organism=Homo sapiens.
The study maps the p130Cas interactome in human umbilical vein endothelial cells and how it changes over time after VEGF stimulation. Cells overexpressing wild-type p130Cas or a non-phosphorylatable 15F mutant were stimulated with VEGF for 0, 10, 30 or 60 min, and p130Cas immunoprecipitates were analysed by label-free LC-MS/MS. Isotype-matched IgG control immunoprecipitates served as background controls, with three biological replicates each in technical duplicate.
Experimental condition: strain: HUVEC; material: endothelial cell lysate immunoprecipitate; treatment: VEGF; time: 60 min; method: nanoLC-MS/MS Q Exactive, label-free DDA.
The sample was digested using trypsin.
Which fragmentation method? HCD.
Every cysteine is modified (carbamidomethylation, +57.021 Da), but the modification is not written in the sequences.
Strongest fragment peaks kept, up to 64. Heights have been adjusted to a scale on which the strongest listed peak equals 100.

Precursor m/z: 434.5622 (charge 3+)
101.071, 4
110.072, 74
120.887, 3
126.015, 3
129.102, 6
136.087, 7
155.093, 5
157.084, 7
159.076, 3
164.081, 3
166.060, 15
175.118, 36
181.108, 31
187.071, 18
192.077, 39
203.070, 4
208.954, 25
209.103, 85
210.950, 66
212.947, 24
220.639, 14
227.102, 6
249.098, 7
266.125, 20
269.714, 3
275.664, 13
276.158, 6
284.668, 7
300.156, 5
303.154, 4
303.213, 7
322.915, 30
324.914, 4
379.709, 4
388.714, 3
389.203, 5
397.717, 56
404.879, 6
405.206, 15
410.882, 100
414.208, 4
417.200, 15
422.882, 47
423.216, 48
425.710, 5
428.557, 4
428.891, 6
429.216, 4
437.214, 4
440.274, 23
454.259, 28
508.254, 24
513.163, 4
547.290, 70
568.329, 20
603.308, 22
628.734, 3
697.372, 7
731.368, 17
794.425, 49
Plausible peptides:
1) AHGELPEQHKR, probability 99%
Error: +0.9 ppm; Bond coverage: 10 of 10; From protein: Dedicator of cytokinesis protein 6 (DOCK6, Q96HP0); Position in protein: 1862-1872
Identified fragments:
Q immonium	101.07
H immonium	110.07
internal GE-CO	159.08
y1	175.12
a2	181.11
internal GE	187.07
b2	209.10
y3^2	220.64
internal PE	227.10
b3	266.13
y4-NH3^2	276.16
y4^2	284.67
internal GEL	300.16
b6^2	303.15
y2	303.21
y6-H2O^2	388.71
y6-NH3^2	389.20
y6^2	397.72
y10^3	410.88
prec-H2O^3	428.56
prec-NH3^3	428.89
internal HGEL	437.21
y3	440.27
y7^2	454.26
b5	508.25
y9^2	547.29
y4	568.33
y5	697.37
y6	794.43